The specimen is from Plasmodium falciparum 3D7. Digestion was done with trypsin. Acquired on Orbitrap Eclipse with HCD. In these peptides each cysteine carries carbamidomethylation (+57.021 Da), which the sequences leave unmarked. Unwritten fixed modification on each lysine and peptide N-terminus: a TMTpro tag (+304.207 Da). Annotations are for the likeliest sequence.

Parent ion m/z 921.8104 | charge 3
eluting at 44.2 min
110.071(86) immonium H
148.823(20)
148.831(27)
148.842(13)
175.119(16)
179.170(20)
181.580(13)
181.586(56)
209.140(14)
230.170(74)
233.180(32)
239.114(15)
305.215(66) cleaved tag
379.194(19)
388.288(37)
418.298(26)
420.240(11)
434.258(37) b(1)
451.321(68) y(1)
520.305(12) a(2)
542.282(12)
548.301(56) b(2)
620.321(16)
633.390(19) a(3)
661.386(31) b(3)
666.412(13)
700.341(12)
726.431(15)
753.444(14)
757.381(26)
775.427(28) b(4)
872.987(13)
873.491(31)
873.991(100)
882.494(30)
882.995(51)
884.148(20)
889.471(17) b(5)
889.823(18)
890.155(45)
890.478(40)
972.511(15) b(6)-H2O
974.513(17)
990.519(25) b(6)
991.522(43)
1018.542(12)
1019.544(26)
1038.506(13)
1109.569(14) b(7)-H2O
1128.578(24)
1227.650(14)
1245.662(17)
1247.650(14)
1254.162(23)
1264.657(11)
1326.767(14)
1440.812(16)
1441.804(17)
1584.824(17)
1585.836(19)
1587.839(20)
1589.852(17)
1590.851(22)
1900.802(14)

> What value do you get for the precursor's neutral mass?
2762.409 Da, obtained as 3 × (m/z − 1.00728).

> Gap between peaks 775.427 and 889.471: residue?
Observed difference: 114.044. Matching residue: asparagine (N). Residue mass: 114.043.

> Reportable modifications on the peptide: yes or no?
Yes, phosphorylation on S10.

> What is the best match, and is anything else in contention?
ENINNTHVNS[Phospho]DEEKK (0.90); or ENINNT[Phospho]HVNSDEEKK (0.05)
The peaks do not settle the modification site.